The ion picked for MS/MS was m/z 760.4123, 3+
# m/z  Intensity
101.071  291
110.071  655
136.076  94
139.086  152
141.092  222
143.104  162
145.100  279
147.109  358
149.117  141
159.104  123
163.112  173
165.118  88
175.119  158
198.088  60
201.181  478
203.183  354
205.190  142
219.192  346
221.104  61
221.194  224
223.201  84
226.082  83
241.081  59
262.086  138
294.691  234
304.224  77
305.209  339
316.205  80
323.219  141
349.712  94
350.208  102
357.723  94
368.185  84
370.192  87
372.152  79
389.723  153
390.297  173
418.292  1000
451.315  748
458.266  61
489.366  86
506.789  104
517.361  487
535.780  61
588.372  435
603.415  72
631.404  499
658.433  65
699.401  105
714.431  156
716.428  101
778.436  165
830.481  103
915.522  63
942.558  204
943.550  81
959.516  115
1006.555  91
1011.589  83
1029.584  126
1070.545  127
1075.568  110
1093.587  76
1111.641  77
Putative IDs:
1) [iTRAQ8plex]-LVNM[Oxidation]LDSVQENQHK[iTRAQ8plex]: confident, 99%
Modified residues: an iTRAQ 8-plex tag on the N-terminus, oxidation on M4 and an iTRAQ 8-plex tag on K14
Chemical formula: C83[13C]14H163N27[15N]2O31S
Error: -2.2 ppm
Share of listed intensity explained: 54%
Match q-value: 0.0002
From protein: Caveolae associated protein 2 (CAVIN2, A0A452FAV0)
Stretches of unproven order: L5-D6, V8-Q9
Matched peaks:
mz,ion
451.315,y(1)
588.372,y(2)
294.691,y(2)++
716.428,y(3)
830.481,y(4)
959.516,y(5)
418.292,b(1)
517.361,b(2)
631.404,b(3)
778.436,b(4)
1006.555,b(6)
1093.587,b(7)
699.401,y(3)-NH3
350.208,y(3)-NH3++
1070.545,y(6)-NH3
535.780,y(6)-NH3++
1029.584,b(7)-CH4SO
1075.568,b(7)-H2O
390.297,a(1)
489.366,a(2)
603.415,a(3)
262.086,int. NM[Oxidation]
372.152,int. QEN
101.071,Q immonium
110.071,H immonium
305.209,intact tag

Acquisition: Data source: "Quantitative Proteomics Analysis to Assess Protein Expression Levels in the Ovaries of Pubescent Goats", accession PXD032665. The sample was sourced from Capra hircus. Conditions of this sample: strain: Anhui white goat; material: ovary; itraq mix: prepubertal and pubertal ovaries. enzyme=trypsin. Instrument for these spectra: Q Exactive HF.